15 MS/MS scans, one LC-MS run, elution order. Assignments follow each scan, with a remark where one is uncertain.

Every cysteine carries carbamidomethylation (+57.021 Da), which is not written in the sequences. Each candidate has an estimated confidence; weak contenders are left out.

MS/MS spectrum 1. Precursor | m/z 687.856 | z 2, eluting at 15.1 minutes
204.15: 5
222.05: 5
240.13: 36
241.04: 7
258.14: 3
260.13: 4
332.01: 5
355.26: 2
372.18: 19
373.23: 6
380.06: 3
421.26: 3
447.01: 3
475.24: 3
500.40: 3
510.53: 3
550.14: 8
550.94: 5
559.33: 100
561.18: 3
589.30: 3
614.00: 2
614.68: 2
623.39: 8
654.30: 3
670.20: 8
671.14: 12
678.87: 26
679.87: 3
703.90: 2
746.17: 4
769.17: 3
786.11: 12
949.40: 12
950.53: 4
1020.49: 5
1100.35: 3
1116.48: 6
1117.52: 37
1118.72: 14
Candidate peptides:
1. EKPAYN[Deamidated]GNKPAGK (95%)
Formula: C60H95N17O20; Matched intensity: 73%; Backbone bonds with an ion: 8 of 12; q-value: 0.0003
Assigned peaks: 204.15 -> y2 | 372.18 -> y4 | 500.40 -> y5 | 949.40 -> y9 | 475.24 -> y9 2+ | 1020.49 -> y10 | 1117.52 -> y11 | 559.33 -> y11 2+ | 623.39 -> y12 2+ | 589.30 -> b5 | 654.30 -> y7-NH3 | 240.13 -> b2-H2O | 561.18 -> a5 | 678.87 -> precursor-H2O 2+ | 373.23 -> y4 iso1 | 950.53 -> y9 iso1 | 1118.72 -> y11 iso1

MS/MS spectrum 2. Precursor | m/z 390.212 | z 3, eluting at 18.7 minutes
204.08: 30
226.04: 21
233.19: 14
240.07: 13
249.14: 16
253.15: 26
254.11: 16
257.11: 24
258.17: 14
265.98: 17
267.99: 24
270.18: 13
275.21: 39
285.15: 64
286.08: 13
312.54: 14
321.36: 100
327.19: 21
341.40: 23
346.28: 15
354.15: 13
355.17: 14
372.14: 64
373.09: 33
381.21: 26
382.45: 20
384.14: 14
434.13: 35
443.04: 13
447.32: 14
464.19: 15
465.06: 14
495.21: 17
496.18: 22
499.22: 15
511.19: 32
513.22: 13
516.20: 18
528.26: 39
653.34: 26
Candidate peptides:
1. FHQDIRPQK (98%)
Formula: C52H81N17O14; Matched intensity: 38%; Backbone bonds with an ion: 4 of 8; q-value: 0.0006; Termini: one end was not made by the enzyme
Assigned peaks: 275.21 -> y2 | 372.14 -> y3 | 443.04 -> y7 2+ | 511.19 -> y8 2+ | 285.15 -> b2 | 355.17 -> y3-NH3 | 321.36 -> y5 2+ or b5 2+ | 528.26 -> b4 or y4

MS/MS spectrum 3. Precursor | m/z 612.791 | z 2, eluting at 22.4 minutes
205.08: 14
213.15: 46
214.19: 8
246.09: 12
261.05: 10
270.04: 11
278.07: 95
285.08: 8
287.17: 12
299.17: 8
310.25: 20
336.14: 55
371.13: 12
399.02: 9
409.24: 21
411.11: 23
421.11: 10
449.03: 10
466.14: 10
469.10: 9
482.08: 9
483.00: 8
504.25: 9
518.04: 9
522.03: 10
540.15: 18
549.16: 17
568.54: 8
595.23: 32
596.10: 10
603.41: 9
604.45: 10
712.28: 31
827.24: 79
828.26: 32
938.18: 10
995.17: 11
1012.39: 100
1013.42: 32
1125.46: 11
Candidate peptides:
1. VLGQN[Deamidated]GDETYK (98%)
Formula: C52H81N13O21; Matched intensity: 47%; Backbone bonds with an ion: 8 of 10; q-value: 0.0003
Assigned peaks: 310.25 -> y2 | 411.11 -> y3 | 540.15 -> y4 | 712.28 -> y6 | 827.24 -> y7 | 1012.39 -> y9 | 1125.46 -> y10 | 213.15 -> b2 | 270.04 -> b3 | 828.26 -> y7 iso1 | 1013.42 -> y9 iso1

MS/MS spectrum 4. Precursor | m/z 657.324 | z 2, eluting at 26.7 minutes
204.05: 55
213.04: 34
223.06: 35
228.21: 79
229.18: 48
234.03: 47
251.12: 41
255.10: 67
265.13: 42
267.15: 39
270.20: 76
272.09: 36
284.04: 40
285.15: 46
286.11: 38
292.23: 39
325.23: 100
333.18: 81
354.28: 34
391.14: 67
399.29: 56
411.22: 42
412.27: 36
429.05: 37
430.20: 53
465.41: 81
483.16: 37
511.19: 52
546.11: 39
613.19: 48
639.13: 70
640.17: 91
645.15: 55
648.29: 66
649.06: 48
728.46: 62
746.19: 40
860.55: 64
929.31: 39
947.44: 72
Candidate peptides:
1. AK[Butyryl]EFVTNSYQG (75%)
2. other (25%)
Assigned peaks: 204.05 -> y2 | 270.20 -> b2 | 399.29 -> b3 | 546.11 -> b4 | 860.55 -> b7 | 947.44 -> b8 | 648.29 -> precursor-H2O 2+

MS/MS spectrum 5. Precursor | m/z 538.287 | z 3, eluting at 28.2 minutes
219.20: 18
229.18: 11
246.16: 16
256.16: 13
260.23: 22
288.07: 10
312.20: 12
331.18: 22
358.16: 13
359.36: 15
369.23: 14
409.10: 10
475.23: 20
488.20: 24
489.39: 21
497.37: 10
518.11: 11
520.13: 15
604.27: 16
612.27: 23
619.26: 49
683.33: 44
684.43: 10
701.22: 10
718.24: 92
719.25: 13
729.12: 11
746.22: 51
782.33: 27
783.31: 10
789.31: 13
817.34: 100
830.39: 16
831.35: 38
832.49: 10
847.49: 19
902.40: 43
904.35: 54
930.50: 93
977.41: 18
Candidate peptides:
1. GK[Butyryl]IQDAVLNEYHR (85%)
2. other (15%)
Formula: C71H113N21O22; Matched intensity: 44%; Backbone bonds with an ion: 10 of 12; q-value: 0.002
Assigned peaks: 312.20 -> y2 | 475.23 -> y3 | 604.27 -> y4 | 718.24 -> y5 | 831.35 -> y6 | 930.50 -> y7 | 256.16 -> b2 | 369.23 -> b3 | 497.37 -> b4 | 612.27 -> b5 | 683.33 -> b6 | 782.33 -> b7 | 701.22 -> y5-NH3 | 684.43 -> b6 iso1 | 719.25 -> y5 iso1 | 783.31 -> b7 iso1 | 832.49 -> y6 iso1

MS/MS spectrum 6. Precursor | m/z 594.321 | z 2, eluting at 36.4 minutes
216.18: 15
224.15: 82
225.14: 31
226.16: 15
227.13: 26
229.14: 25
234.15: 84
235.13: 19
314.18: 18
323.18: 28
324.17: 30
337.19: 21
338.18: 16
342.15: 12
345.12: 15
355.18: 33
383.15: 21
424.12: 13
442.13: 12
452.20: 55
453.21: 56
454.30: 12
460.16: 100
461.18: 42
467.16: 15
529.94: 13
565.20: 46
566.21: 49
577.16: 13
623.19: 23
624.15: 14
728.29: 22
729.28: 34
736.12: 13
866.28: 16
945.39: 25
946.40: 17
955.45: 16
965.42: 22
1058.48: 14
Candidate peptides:
1. QLVE[Dehydrated]LYPESK (80%)
2. other (20%)
Assigned peaks: 234.15 -> y2 | 460.16 -> y4 | 623.19 -> y5 | 946.40 -> y8 | 452.20 -> b4 | 565.20 -> b5 | 728.29 -> b6 | 345.12 -> y3-H2O | 442.13 -> y4-H2O | 224.15 -> b2-H2O | 323.18 -> b3-H2O | 324.17 -> b3-NH3 | 424.12 -> y7 2+ or a4 | 461.18 -> y4 iso1

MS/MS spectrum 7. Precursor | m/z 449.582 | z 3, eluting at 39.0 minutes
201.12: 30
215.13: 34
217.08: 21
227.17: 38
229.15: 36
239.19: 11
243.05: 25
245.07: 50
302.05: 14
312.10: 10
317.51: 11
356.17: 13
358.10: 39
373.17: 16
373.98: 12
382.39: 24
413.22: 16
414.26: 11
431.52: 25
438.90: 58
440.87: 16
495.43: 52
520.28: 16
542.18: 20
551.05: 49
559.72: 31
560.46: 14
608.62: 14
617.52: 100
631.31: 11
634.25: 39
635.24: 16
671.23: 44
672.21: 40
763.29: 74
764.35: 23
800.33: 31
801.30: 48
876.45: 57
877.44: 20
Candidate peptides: unknown

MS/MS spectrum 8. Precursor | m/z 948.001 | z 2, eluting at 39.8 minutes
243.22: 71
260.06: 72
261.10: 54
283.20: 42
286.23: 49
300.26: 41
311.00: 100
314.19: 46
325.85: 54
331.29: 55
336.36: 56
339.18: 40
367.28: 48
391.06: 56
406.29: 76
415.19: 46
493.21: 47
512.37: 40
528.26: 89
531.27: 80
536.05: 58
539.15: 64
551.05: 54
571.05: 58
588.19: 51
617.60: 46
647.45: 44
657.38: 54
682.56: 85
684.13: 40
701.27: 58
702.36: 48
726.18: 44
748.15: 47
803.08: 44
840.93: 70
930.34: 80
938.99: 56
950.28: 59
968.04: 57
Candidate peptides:
1. LTK[Butyryl]DFQFENNGSLAIK (85%)
2. other (15%)
Formula: C86H135N21O27; Matched intensity: 23%; Backbone bonds with an ion: 7 of 15; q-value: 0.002
Assigned peaks: 260.06 -> y2 | 331.29 -> y3 | 531.27 -> y5 | 588.19 -> y6 | 840.93 -> y14 2+ | 528.26 -> b4 | 950.28 -> b7 | 938.99 -> precursor-H2O 2+

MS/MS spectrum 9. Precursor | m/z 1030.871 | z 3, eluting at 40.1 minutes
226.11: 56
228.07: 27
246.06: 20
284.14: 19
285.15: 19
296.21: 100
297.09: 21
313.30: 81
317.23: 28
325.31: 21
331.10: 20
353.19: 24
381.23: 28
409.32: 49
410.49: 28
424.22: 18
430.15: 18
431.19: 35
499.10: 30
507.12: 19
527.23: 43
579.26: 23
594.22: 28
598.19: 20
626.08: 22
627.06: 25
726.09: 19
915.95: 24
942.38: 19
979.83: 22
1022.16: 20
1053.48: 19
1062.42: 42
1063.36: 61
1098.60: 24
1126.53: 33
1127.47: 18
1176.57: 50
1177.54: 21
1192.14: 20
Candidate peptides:
1. SDKPVVIVGSM[Oxidation]RPSTAISADGPSNLYNAVK as its M+1 isotope (90%)
Formula: C133H221N37O45S; Matched intensity: 32%; Backbone bonds with an ion: 11 of 29; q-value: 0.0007
Assigned peaks: 246.06 -> y2 | 317.23 -> y3 | 431.19 -> y4 | 594.22 -> y5 | 1062.42 -> y10 | 1126.53 -> y22 2+ | 1176.57 -> y23 2+ | 331.10 -> b3 | 527.23 -> b5 | 626.08 -> b6 | 1192.14 -> b24 2+ | 228.07 -> y2-H2O | 598.19 -> a6

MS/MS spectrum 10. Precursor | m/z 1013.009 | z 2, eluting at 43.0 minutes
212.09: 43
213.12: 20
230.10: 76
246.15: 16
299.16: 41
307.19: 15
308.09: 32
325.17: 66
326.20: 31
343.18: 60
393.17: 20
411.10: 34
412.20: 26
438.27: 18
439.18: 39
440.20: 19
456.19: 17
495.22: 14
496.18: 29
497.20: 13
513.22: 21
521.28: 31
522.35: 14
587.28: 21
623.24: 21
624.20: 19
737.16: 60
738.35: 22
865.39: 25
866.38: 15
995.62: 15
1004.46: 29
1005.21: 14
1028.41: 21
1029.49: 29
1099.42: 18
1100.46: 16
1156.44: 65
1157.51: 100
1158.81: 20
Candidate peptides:
1. QTLLGQIN[Deamidated]GAYQSEQFAR (60%)
2. QTLLGQINGAYQSEQ[Deamidated]FAR (25%)
3. QTLLGQINGAYQ[Deamidated]SEQFAR (10%)
Assigned peaks, assuming the first: 246.15 -> y2 | 393.17 -> y3 | 521.28 -> y4 | 737.16 -> y6 | 865.39 -> y7 | 1028.41 -> y8 | 1099.42 -> y9 | 1156.44 -> y10 | 230.10 -> b2 | 343.18 -> b3 | 456.19 -> b4 | 513.22 -> b5 | 212.09 -> b2-H2O | 325.17 -> b3-H2O | 438.27 -> b4-H2O | 439.18 -> b4-NH3 | 495.22 -> b5-H2O | 496.18 -> b5-NH3 | 623.24 -> b6-H2O | 497.20 -> b5-NH3 iso1 | 522.35 -> y4 iso1 | 738.35 -> y6 iso1 | 866.38 -> y7 iso1

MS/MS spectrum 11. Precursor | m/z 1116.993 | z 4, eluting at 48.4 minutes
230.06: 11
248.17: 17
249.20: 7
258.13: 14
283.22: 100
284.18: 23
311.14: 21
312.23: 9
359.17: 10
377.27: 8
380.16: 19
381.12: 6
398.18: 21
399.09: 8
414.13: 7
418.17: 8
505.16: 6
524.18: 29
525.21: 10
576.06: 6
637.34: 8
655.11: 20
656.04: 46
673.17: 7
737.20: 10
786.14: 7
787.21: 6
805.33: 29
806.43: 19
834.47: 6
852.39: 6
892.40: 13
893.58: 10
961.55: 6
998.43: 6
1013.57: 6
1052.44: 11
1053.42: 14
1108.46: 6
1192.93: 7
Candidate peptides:
1. FYSLEDEDSLHCPGYDIVYHHDGEIYPCCSPAIFETK as its M+1 isotope (90%)
Formula: C199H279N47O65S3; Matched intensity: 59%; Backbone bonds with an ion: 9 of 36; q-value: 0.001
Assigned peaks: 248.17 -> y2 | 377.27 -> y3 | 524.18 -> y4 | 637.34 -> y5 | 805.33 -> y7 | 892.40 -> y8 | 1052.44 -> y9 | 311.14 -> b2 | 398.18 -> b3 | 230.06 -> y2-H2O | 359.17 -> y3-H2O | 380.16 -> b3-H2O | 283.22 -> a2 | 737.20 -> b6-H2O or y12 2+ | 381.12 -> b3-H2O iso1 | 525.21 -> y4 iso1 | 806.43 -> y7 iso1

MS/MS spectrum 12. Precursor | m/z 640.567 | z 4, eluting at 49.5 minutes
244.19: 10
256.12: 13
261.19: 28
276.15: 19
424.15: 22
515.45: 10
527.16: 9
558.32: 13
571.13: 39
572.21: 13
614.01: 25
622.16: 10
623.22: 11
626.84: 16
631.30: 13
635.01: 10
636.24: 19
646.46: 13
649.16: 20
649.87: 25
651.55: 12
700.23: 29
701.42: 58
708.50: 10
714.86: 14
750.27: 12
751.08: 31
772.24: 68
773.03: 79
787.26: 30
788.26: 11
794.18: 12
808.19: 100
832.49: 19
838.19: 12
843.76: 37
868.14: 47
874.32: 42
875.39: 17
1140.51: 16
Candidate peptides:
1. AGFKPGEEVK[Butyryl]LAMDAASSEFYNK (60%)
2. AGFK[Butyryl]PGEEVKLAMDAASSEFYNK (20%)
3. other (20%)
Assigned peaks, assuming the first: 261.19 -> y2 | 424.15 -> y3 | 571.13 -> y4 | 700.23 -> y5 | 787.26 -> y6 | 874.32 -> y7 | 276.15 -> b3 | 558.32 -> b6 | 614.01 -> b11 2+ | 649.16 -> b12 2+ | 772.24 -> b14 2+ | 515.45 -> b14 3+ | 808.19 -> b15 2+ | 843.76 -> b16 2+ | 623.22 -> y11-NH3 2+ or y11-H2O 2+ | 714.86 -> b13 2+ or y13-H2O 2+ | 636.24 -> precursor-H2O 4+ | 572.21 -> y4 iso1 | 788.26 -> y6 iso1 | 875.39 -> y7 iso1

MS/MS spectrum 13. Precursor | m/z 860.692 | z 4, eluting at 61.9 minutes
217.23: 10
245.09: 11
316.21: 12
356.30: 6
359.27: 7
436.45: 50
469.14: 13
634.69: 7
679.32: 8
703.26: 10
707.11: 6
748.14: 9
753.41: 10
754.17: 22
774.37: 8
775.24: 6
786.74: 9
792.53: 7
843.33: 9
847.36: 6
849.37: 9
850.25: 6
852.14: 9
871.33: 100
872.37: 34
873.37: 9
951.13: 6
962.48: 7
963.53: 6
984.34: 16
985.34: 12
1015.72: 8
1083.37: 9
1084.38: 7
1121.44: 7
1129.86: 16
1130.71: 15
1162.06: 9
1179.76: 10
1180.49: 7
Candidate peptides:
1. KLNIPIIGIVDTNCDPDEIDVVIPANDDAIR plus a sodium ion in place of a proton (+21.982 Da), site not determined (90%)
Assigned peaks: 359.27 -> y3 | 703.26 -> y6 | 871.33 -> y8 | 436.45 -> y8 2+ | 984.34 -> y9 | 1083.37 -> y10 | 469.14 -> b4 | 679.32 -> b6 | 792.53 -> b7 | 849.37 -> b8 | 962.48 -> b9 | 1129.86 -> b20 2+ | 1015.72 -> b18 2+ or y18-H2O 2+ | 850.25 -> b8 iso1 | 872.37 -> y8 iso1 | 985.34 -> y9 iso1 | 1084.38 -> y10 iso1

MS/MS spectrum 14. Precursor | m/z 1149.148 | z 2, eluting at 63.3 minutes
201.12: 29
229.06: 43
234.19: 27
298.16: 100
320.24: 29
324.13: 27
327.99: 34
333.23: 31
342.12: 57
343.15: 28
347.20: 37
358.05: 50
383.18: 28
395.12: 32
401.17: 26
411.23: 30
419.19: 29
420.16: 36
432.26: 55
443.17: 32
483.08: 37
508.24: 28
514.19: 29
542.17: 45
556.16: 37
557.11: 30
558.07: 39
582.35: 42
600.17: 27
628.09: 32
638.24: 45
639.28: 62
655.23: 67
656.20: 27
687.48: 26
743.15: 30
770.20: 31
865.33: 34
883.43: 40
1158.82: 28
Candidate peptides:
1. IAILDEIDSGLDIDALK[Butyryl]VVSK (40%)
2. other (60%)
Assigned peaks: 234.19 -> y2 | 333.23 -> y3 | 432.26 -> y4 | 298.16 -> b3 | 411.23 -> b4 | 655.23 -> b6 | 883.43 -> b8 | 508.24 -> b5-H2O | 865.33 -> b8-H2O | 383.18 -> a4 | 656.20 -> b6 iso1

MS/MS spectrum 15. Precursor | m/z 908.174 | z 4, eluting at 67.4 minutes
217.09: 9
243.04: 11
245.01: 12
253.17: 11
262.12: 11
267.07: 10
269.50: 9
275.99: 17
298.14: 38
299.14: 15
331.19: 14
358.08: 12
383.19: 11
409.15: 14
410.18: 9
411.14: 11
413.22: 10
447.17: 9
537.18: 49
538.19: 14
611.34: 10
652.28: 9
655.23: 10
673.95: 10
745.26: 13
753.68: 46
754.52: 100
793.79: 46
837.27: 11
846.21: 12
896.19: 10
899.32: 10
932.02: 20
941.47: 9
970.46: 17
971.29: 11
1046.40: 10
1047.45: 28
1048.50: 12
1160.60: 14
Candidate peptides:
1. SMGMLDDIEHFDPLFFNIPPSEAELMDPQHR as its M+1 isotope (80%)
2. SMGMLDDIEHFDPLFFN[Deamidated]IPPSEAELMDPQHR (5%)
Assigned peaks, assuming the first: 537.18 -> y4 | 652.28 -> y5 | 753.68 -> y13 2+ | 275.99 -> b3 | 932.02 -> y16-H2O 2+ | 538.19 -> y4 iso1

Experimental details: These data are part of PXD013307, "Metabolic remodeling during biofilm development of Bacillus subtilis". Species: Bacillus subtilis subsp. subtilis NCIB 3610 = ATCC 6051 = DSM 10. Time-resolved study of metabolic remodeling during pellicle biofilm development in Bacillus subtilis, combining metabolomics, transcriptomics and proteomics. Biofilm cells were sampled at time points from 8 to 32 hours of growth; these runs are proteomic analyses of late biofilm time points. Protein cleavage by trypsin. Fragmentation method: HCD. MS2 resolution: low (0.5 m/z tolerance).